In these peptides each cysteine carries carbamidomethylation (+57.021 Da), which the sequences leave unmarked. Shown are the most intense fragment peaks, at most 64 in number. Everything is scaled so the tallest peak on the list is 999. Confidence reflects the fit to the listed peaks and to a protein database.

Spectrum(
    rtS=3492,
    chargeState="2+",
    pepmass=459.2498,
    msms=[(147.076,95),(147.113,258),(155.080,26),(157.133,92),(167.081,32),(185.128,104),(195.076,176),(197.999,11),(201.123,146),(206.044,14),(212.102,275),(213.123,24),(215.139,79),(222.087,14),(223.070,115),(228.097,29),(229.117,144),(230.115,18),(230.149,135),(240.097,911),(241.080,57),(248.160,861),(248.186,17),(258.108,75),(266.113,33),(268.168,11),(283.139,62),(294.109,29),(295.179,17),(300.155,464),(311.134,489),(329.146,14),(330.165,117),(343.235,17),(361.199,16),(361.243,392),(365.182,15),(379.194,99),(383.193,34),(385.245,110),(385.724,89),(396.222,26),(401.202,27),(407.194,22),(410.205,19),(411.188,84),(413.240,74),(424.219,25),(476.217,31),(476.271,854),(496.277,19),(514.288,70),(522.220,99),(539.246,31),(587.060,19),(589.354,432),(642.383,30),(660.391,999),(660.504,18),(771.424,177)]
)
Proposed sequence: EQALDITK (0.50); else EQALDLTK (0.50)
Mass alone cannot separate the I and L versions.
Precursor neutral mass: 916.485 Da
Peak identities for the first candidate: 147.113 [y1], 157.133 [AL-CO internal], 185.128 [AL internal], 201.123 [LD-CO internal], 215.139 [IT internal], 229.117 [LD internal], 230.115 [a2], 230.149 [y2-H2O], 240.097 [b2-H2O], 241.080 [b2-NH3], 248.160 [y2], 258.108 [b2], 295.179 [y5++], 300.155 [ALD internal], 311.134 [b3-H2O], 329.146 [b3], 330.165 [DIT internal], 343.235 [y3-H2O], 361.243 [y3], 385.724 [y7-H2O++], 413.240 [ALDI internal], 424.219 [b4-H2O], 476.271 [y4], 539.246 [b5-H2O], 589.354 [y5], 642.383 [y6-H2O], 660.391 [y6], 771.424 [y7-NH3]

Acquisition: Conditions of this sample: organism: Bdellovibrio bacteriovorus; material: cells; extract: whole cell extract; method: Q Exactive, HCD, 120 min gradient. Proteins were subjected to digestion with trypsin. MS2 fragmentation method: HCD.